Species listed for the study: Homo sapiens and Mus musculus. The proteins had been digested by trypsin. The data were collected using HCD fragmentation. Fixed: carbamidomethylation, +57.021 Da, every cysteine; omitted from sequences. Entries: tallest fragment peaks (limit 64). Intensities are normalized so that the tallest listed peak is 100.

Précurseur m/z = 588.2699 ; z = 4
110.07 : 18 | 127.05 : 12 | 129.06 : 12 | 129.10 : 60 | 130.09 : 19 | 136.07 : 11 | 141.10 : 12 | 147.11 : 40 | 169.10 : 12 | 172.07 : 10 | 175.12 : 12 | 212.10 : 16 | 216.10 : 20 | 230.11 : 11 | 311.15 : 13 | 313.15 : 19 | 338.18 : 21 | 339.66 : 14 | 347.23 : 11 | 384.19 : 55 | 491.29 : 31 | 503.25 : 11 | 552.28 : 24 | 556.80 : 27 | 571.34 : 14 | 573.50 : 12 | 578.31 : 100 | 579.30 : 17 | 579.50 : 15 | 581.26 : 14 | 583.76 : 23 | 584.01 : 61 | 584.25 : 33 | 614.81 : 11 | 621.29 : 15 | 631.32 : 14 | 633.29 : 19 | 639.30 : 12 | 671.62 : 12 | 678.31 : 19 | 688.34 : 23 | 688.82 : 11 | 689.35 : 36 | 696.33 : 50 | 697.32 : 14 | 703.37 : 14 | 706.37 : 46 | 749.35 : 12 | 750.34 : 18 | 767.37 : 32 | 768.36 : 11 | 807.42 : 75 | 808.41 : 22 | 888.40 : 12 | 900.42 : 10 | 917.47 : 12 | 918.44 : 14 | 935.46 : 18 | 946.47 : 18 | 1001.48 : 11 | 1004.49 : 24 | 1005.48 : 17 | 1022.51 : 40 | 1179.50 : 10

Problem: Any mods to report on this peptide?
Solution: Modifications to report: none.

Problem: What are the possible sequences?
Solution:
* APNTPASGANGDGSMSQTQSGSTVK | very high

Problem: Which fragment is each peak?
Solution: internal-GA (129.06); y1-H2O (129.10); y1-NH3 (130.09); a2 (141.10); y1 (147.11); b2 (169.10); internal-NG (172.07); internal-PN (212.10); internal-NT (216.10); internal-QT (230.11); internal-PNT (313.15); y3 (347.23); b4 (384.19); y5 (491.29); y10-NH3^2 (503.25); b6 (552.28); y6 (578.31); p-NH3^4 (584.01); p-NH3^4 isotope (584.25); b7-H2O (621.29); y7-NH3 (689.35); b8 (696.33); y7 (706.37); b9-H2O (749.35); b9-NH3 (750.34); b9 (767.37); y8 (807.42); y9-H2O (917.47); y10-H2O (1004.49); y10-NH3 (1005.48); y10 (1022.51); b14-H2O (1179.50)

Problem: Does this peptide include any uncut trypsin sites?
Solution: Count: 0.

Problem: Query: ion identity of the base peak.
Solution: m/z 578.31 represents y6, namely the last 6 residues (SGSTVK), charge 1+.

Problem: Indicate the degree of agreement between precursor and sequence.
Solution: Calc. m/z 588.2698, error +0.1 ppm.

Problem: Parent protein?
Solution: Protease 1 (P15636, Achromobacter lyticus), residues 287 to 311.